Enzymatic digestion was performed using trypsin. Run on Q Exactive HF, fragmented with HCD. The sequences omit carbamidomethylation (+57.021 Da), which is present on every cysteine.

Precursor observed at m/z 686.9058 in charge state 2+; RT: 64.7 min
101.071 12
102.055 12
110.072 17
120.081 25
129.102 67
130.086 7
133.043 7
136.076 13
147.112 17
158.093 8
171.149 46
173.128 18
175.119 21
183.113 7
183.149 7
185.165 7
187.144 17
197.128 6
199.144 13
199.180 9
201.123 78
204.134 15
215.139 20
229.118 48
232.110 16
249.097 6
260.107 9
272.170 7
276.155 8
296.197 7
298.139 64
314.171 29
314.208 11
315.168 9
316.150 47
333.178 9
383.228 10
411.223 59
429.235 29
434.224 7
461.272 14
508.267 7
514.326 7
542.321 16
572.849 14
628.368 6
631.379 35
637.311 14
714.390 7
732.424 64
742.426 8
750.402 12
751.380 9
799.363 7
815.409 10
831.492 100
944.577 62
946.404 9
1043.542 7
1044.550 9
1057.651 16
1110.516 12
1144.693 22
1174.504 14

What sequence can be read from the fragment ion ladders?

Precursor: m/z 686.9058; charge: 2+; neutral mass: 1371.797 Da.

Here is the y series, read from the C-terminus and starting from water plus a proton (19.018):
y1 147.112: +128.094 = K
y2 204.134: +57.022 = G
y3 333.178: +129.044 = E
y4 461.272: +128.094 = K
y6 631.379: +170.107 = a mass that would fit A + V, or G + L/I
y7 732.424: +101.045 = T
y8 831.492: +99.068 = V
y9 944.577: +113.085 = L/I
y10 1057.651: +113.074 = L/I
y11 1144.693: +87.042 = S
The whole peptide (MH+) lies 228.11 above the last y ion, matching a mass that would fit D + L/I, or E + V, or M + P

b series read N-terminus first; origin at a proton (1.007):
b2 229.118: +228.111 = a mass that would fit D + L/I, or E + V, or M + P
b3 316.150: +87.032 = S
b4 429.235: +113.085 = L/I
b5 542.321: +113.086 = L/I
b7 742.426: +200.105 = a mass that would fit L/I + S, or T + V

That gives {228.111}SLLVT{170.107}KEGK; these steps do not settle the rest. L stands for leucine or isoleucine, which have the same mass.

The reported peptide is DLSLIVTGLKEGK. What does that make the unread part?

The gap of 228.111 is DL, calculated 228.111.
The gap of 170.107 is GL, calculated 170.106.
The peptide's calculated mass is 1371.797 Da.

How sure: confident, 99%
Annotation: {"immonium E": 102.06, "y1-H2O": 129.10, "y1-NH3": 130.09, "y1": 147.11, "a2": 201.12, "y2": 204.13, "b2": 229.12, "int(LSL-H2O)": 296.20, "b3-H2O": 298.14, "int(LSL)": 314.21, "y3-H2O": 315.17, "b3": 316.15, "y3": 333.18, "b4-H2O": 411.22, "b4": 429.24, "y4": 461.27, "a5": 514.33, "b5": 542.32, "y11^2": 572.85, "y6": 631.38, "y7": 732.42, "b7": 742.43, "y8": 831.49, "y9": 944.58, "y10": 1057.65, "y11": 1144.69}
Further peaks fit a co-eluting peptide: VVDLM(+15.99)AYMASKE/2 at m/z 686.83, with b2 199.14, y2 276.16, b3 314.17, y4 434.22, y7 799.36, y8 946.40, y10 1174.50